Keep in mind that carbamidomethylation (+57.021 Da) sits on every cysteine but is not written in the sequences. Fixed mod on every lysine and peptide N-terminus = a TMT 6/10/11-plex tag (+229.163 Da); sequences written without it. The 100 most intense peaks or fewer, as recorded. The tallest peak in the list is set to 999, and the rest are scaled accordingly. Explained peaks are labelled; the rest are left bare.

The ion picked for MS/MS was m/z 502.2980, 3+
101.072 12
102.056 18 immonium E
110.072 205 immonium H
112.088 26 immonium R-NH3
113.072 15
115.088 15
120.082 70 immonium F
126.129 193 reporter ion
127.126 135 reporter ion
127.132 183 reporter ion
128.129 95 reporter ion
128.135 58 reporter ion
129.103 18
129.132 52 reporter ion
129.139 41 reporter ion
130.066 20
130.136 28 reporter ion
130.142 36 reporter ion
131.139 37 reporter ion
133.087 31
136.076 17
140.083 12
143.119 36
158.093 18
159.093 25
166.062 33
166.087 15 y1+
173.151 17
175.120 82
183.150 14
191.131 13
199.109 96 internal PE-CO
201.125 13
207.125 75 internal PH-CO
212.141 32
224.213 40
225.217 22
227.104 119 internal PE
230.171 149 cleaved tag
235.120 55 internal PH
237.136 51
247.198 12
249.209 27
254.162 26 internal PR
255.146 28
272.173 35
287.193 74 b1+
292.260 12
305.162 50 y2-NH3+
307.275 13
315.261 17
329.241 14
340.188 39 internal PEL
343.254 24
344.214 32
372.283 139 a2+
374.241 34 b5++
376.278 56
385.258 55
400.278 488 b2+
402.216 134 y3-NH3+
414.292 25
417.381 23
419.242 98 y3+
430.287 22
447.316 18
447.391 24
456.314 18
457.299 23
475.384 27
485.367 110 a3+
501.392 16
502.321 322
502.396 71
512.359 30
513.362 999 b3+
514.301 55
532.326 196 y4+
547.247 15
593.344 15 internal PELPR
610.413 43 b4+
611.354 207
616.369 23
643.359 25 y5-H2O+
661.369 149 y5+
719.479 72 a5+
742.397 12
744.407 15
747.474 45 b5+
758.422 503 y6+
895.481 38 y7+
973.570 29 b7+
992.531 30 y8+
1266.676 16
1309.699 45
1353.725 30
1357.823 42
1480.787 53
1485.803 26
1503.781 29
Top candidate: GLLPHPELPRF
Probability correct: 99%
Theoretical neutral mass: 1503.8765 Da; Error: -2.9 ppm; Share of listed intensity explained: 71%; Bond coverage: 9 of 10; Precursor neutral mass: 1503.872 Da; Residues whose order the peaks leave open: P9-R10

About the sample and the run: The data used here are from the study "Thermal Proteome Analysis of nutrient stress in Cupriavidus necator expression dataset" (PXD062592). The sample derives from Cupriavidus necator H16. Recorded for this sample: strain: H16; material: cells. Cleaved with trypsin. Which instrument? Q Exactive. These are deconvoluted peaks, so an ion of higher charge, the precursor included, can appear at its 1+ m/z.